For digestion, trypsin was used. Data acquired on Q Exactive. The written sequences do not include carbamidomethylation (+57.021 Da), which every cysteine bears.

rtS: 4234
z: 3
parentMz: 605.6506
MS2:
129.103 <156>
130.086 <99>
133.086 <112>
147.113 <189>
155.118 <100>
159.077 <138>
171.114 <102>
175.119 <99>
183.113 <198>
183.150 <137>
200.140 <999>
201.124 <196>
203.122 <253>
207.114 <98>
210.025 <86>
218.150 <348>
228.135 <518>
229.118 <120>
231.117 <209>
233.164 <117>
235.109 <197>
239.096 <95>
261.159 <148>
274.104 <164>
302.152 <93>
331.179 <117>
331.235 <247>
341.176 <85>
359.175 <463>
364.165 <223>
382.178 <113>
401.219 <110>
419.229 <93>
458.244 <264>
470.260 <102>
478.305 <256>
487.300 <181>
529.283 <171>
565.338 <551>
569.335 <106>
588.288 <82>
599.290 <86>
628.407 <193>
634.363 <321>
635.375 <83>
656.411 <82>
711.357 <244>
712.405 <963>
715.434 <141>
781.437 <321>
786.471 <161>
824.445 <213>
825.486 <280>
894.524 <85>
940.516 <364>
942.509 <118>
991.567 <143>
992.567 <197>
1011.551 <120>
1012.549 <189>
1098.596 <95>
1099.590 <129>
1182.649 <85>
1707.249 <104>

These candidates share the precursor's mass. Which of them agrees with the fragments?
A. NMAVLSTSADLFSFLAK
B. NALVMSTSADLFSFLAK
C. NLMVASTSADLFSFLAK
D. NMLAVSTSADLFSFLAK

Answer: C

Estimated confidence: confident, 99%
Explained peaks:
mz,ion
147.113,y1
218.150,y2
331.235,y3
478.305,y4
565.338,y5
712.405,y6
825.486,y7
940.516,y8
1011.551,y9
1098.596,y10
228.135,b2
359.175,b3
458.244,b4
529.283,b5
129.103,y1-H2O
130.086,y1-NH3
201.124,y2-NH3
599.290,b6-NH3
200.140,a2
331.179,a3
159.077,int. AS
171.114,int. VA
203.122,int. MV-CO
207.114,int. FS-CO
229.118,int. DL
231.117,int. MV
233.164,int. LF-CO
235.109,int. FS
261.159,int. LF
274.104,int. SAD
302.152,int. MVA
364.165,int. FSF-H2O
382.178,int. FSF
419.229,int. SFLA
1099.590,y10 M+1